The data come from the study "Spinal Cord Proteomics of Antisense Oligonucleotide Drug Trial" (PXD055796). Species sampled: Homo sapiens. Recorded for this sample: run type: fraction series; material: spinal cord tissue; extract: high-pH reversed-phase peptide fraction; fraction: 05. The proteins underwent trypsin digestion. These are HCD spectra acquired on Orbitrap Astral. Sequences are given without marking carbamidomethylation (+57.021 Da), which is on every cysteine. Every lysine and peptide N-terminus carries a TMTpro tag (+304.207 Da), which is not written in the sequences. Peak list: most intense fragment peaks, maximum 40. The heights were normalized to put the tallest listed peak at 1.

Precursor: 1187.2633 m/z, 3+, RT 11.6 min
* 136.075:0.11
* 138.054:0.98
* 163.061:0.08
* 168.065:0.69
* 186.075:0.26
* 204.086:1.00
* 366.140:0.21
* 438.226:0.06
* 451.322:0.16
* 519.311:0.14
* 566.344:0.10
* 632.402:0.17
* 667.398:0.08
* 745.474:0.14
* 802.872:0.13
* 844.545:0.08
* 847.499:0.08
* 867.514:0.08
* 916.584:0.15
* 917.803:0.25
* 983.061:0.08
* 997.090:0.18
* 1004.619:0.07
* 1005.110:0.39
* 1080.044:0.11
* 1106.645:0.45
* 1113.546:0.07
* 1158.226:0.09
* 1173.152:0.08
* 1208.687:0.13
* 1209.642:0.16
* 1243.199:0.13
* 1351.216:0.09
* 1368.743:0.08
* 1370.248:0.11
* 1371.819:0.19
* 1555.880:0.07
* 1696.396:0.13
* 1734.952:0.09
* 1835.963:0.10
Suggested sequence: VDIIVANLTVTDK carrying about 1550 Da of N-glycan of unsettled composition, taking the precursor as the M+1 isotope peak (high)
Observed mass: 3558.768 Da
Fragment annotation:
* 136.075:0.11 "?"
* 138.054:0.98 "HexNAc fragment"
* 163.061:0.08 "?"
* 168.065:0.69 "HexNAc-2H2O"
* 186.075:0.26 "HexNAc-H2O"
* 204.086:1.00 "HexNAc"
* 366.140:0.21 "HexHexNAc"
* 438.226:0.06 "?"
* 451.322:0.16 "y1"
* 519.311:0.14 "b2"
* 566.344:0.10 "y2"
* 632.402:0.17 "b3"
* 667.398:0.08 "y3"
* 745.474:0.14 "b4"
* 802.872:0.13 "?"
* 844.545:0.08 "b5"
* 847.499:0.08 "?"
* 867.514:0.08 "y5"
* 916.584:0.15 "?"
* 917.803:0.25 "?"
* 983.061:0.08 "?"
* 997.090:0.18 "?"
* 1004.619:0.07 "?"
* 1005.110:0.39 "Y0^2+"
* 1080.044:0.11 "?"
* 1106.645:0.45 "Y1^2+"
* 1113.546:0.07 "?"
* 1158.226:0.09 "?"
* 1173.152:0.08 "?"
* 1208.687:0.13 "?"
* 1209.642:0.16 "?"
* 1243.199:0.13 "?"
* 1351.216:0.09 "?"
* 1368.743:0.08 "?"
* 1370.248:0.11 "Y4^2+"
* 1371.819:0.19 "?"
* 1555.880:0.07 "?"
* 1696.396:0.13 "?"
* 1734.952:0.09 "?"
* 1835.963:0.10 "?"